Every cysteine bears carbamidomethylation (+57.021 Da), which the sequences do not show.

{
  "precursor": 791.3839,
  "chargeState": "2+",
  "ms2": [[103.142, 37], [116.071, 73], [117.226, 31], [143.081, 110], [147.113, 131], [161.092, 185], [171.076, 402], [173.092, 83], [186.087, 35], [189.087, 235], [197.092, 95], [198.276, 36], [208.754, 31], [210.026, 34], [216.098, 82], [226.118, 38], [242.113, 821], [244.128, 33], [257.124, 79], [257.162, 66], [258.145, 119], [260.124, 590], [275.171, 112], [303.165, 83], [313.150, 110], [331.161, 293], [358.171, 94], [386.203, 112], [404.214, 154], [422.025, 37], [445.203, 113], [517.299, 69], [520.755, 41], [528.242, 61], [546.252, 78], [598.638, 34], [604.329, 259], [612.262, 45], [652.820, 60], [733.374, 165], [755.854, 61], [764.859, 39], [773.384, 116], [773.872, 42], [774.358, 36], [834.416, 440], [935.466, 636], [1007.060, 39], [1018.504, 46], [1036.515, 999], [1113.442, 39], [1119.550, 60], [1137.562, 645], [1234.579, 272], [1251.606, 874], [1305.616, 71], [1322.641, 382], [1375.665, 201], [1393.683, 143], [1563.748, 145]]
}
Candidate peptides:
  STAANTTTTESLEQK (prob. 99%)
Modified residues: none
Chemical formula: C63H108N18O29
Explained intensity: 90%
Cleavages seen: 13 of 14
Neutral mass: 1580.753 Da
Residues the ladder does not order: S1-T2
Annotated peaks: internal AA = 143.081; y1 = 147.113; a2 = 161.092; b2-H2O = 171.076; internal TA = 173.092; internal AN = 186.087; b2 = 189.087; internal NT = 216.098; internal TAA-H2O = 226.118; b3-H2O = 242.113; internal TAA = 244.128; internal AAN = 257.124; y2-H2O = 257.162; y2-NH3 = 258.145; b3 = 260.124; y2 = 275.171; a4 = 303.165; b4-H2O = 313.150; b4 = 331.161; internal TAAN = 358.171; y3-H2O = 386.203; y3 = 404.214; b5 = 445.203; y4 = 517.299; b6-H2O = 528.242; b6 = 546.252; y5 = 604.329; y12-H2O++ = 652.820; y6 = 733.374; y7 = 834.416; y8 = 935.466; y9-H2O = 1018.504; y9 = 1036.515; y10-H2O = 1119.550; y10 = 1137.562; y11-NH3 = 1234.579; y11 = 1251.606; y12-NH3 = 1305.616; y12 = 1322.641; y13-H2O = 1375.665; y13 = 1393.683

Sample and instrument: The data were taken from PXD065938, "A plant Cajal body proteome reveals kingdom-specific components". Source organism: Nicotiana benthamiana. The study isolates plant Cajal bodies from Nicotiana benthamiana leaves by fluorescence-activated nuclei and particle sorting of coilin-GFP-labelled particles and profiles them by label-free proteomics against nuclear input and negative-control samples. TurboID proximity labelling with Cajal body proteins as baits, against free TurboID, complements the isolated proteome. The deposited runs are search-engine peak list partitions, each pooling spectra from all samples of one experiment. Experimental condition: material: leaf nuclear fractions and isolated Cajal bodies; extract: fluorescence-activated sorted nuclei and particles, crosslink reversed; method: label-free, Orbitrap Exploris 480, top20 HCD; pooled peak list. Digestion of the proteins employed trypsin. Peaks come from MaxQuant's processed lists, in which most multiply charged fragments are given as 1+.